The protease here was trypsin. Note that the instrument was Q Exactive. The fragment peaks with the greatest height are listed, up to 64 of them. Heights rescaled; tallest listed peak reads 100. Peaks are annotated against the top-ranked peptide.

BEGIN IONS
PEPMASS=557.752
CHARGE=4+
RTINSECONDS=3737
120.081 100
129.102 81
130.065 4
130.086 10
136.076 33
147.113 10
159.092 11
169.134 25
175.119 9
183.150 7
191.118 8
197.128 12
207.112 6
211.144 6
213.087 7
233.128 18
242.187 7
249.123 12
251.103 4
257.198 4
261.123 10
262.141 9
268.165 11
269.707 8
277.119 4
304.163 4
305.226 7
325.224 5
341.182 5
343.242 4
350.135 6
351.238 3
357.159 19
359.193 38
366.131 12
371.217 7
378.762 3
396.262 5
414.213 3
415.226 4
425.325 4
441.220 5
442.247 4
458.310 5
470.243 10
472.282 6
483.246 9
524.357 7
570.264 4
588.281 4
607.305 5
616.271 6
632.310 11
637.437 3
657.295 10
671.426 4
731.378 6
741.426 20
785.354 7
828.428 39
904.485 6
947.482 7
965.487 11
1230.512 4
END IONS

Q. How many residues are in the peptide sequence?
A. The peptide has 17 residues.

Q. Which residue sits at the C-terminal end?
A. The residue is arginine (R).

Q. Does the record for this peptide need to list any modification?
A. Yes, specifically carbamidomethylation on C9.

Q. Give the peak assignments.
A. imm(F) (120.081) | imm(Y) (136.076) | imm(W) (159.092) | y1 (175.119) | a2 (249.123) | b2 (277.119) | y2 (304.163) | y3 (441.220) | y4 (570.264) | b5-NH3 (632.310) | y5 (657.295) | y6 (785.354) | y10 (1230.512)

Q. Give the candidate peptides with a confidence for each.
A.
#1 FEFKPYWGC(+57.02)DLQSEHER	99%
Apparently also in the isolation window: LKKPVAFSDYIHPVC(+57.02)LPDK (4+, m/z 557.55): y1 (147.113) | b2 (242.187) | y2 (262.141) | y3 (359.193) | b6 (637.437) | y6 (731.378) | y7 (828.428) | y8 (965.487)